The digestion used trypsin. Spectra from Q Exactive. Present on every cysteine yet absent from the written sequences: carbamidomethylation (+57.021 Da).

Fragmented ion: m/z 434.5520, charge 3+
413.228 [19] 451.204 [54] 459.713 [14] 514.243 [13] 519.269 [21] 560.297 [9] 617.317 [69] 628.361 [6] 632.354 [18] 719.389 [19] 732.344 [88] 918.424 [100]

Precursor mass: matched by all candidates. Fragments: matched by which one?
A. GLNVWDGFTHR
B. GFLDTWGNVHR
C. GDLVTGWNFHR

A (GLNVWDGFTHR).

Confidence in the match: 99%
Identified fragments:
- y3+, 413.228
- y4+, 560.297
- y5+, 617.317
- y6+, 732.344
- y7+, 918.424
- y7++, 459.713
- y7-NH3++, 451.204